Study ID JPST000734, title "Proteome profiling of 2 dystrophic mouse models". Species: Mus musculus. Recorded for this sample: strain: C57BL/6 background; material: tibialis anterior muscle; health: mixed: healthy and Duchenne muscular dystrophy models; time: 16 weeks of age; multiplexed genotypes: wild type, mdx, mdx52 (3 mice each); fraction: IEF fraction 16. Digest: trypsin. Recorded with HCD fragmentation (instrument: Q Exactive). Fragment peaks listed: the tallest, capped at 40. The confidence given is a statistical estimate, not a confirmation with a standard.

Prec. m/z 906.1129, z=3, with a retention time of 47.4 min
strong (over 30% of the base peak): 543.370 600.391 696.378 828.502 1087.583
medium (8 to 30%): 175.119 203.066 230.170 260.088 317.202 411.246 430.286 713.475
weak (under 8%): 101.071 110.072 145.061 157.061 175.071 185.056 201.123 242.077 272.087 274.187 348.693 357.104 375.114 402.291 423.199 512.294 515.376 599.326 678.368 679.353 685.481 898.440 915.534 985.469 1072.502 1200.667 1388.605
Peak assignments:
175.12 y1 +R
274.19 y2 +V
411.25 y3 +H
512.29 y4 +T
599.33 y5 +S
696.38 y6 +P
348.69 y6(2+)
898.44 y8 +SD
985.47 y9 +S
1072.50 y10 +S
1388.61 y14
317.20 b1 +(tmt)-S
430.29 b2 +L
543.37 b3 +L
600.39 b4 +G
713.48 b5 +L
828.50 b6 +D
915.53 b7 +S
1087.58 b9 +GD
1200.67 b10 +L
678.37 y6-H2O
679.35 y6-NH3
402.29 a2
515.38 a3
685.48 a5
145.06 internal-SG
157.06 internal-SS-H2O
175.07 internal-SS
185.06 internal-DS-H2O
203.07 internal-DS
242.08 internal-DSG-H2O
260.09 internal-DSG
375.11 internal-DSGD
423.20 internal-PSTH
101.07 Imm-Q
110.07 Imm-H
230.17 whole tag
Suggested sequence: (tmt)-SLLGLDSGDLQGGSDSSSDPSTHVR (confidence 99%)
Chemical formula: C108[13C]4H183N32[15N]O45; Monoisotopic mass: 2715.3150 Da; Precursor mass error: +0.7 ppm; Share of listed intensity explained: 97%; Cleavages seen: 19 of 24; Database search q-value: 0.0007; From protein: Tuberin (Tsc2, Q61037); Location: 1079-1103; Observed mass: 2715.317 Da